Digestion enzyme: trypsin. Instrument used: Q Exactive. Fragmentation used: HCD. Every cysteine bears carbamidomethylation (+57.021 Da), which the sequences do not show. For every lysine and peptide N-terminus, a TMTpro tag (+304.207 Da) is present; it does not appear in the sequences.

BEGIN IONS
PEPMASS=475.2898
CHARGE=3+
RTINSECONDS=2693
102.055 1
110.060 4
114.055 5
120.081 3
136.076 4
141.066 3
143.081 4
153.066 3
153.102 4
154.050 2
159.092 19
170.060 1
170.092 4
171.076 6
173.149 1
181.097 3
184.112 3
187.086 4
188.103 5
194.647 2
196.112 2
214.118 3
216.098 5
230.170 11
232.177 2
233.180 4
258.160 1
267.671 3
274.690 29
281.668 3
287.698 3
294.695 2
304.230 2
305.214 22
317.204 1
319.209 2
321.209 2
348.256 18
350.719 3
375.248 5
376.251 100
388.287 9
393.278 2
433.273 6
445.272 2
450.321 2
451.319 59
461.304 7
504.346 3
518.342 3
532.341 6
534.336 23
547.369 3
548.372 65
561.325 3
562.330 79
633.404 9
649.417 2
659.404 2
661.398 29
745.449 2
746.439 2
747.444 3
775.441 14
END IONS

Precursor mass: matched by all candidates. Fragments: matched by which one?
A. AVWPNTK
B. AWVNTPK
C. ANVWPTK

The answer is B, AWVNTPK.

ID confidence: 99%
Labelled peaks:
mz,ion
159.092,immonium W
188.103,internal NT-CO
214.118,internal VN
216.098,internal NT
274.690,y2++
305.214,tag ion
348.256,a1
376.251,b1
451.319,y1
534.336,a2
548.372,y2
562.330,b2
633.404,a3
649.417,y3
661.398,b3
745.449,y4-H2O
746.439,y4-NH3
747.444,a4
775.441,b4